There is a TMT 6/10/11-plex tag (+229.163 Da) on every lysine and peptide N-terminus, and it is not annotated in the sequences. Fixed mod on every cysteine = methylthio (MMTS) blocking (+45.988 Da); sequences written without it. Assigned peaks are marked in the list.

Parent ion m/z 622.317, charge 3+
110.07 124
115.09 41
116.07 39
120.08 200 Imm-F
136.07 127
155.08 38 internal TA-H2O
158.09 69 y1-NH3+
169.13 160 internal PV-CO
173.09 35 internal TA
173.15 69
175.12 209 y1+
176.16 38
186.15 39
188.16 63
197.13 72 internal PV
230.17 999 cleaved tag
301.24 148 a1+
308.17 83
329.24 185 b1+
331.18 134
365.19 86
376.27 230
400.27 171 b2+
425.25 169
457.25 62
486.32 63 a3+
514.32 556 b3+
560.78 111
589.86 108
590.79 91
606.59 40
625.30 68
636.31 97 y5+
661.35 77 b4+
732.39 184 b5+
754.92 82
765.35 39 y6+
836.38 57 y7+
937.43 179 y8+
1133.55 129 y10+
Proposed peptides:
#1 VANM(+15.99)APVTAEGFQER (0.99)
PTMs: oxidation on M4
Formula: C77[13C]4H130N21[15N]O26S
Explained intensity: 67%
Bond coverage: 10 of 14
Observed mass: 1863.929 Da
Residues the ladder does not order: P6-V7, G11-E14

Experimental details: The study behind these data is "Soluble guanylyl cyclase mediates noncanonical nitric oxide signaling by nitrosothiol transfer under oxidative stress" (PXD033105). Organisms in this study: Mus musculus and Rattus norvegicus. Digested with trypsin. Run on Q Exactive HF.